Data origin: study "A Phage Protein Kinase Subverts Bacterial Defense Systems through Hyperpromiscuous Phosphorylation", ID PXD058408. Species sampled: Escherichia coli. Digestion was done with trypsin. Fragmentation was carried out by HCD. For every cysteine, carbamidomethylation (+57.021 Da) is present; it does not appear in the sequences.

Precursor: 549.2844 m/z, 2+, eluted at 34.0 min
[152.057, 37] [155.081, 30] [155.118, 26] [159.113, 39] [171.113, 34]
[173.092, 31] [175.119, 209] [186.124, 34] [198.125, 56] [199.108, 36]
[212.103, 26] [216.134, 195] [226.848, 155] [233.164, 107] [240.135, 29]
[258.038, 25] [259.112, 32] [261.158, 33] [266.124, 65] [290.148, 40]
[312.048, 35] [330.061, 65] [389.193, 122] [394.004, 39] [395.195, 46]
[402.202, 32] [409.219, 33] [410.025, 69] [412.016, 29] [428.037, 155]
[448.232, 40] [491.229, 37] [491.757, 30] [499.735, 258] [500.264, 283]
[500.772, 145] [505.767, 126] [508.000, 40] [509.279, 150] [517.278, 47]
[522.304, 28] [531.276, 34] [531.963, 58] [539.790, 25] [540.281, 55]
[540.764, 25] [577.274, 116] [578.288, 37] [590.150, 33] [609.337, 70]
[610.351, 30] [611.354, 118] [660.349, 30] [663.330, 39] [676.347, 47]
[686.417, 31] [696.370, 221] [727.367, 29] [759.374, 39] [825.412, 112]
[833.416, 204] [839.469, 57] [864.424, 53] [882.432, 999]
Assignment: SKGESSLFSR
Certainty: 99%
Mods: none
Elemental formula: C46H76N14O17
Monoisotopic mass: 1096.5513 Da
Error: +2.7 ppm
Backbone bonds with an ion: 8 of 9
Species: Escherichia coli
Observed mass: 1096.554 Da
Order not fixed by the main ion series: F8-S9
Annotation: {"175.119": "y1", "186.124": "KG internal", "198.125": "b2-H2O", "199.108": "b2-NH3", "216.134": "b2", "233.164": "LF-CO internal", "261.158": "LF internal", "402.202": "b4", "409.219": "y3", "505.767": "y9(2+)", "522.304": "y4", "540.281": "prec-H2O(2+)", "540.764": "prec-NH3(2+)", "609.337": "y5", "696.370": "y6", "825.412": "y7", "864.424": "y8-H2O", "882.432": "y8"}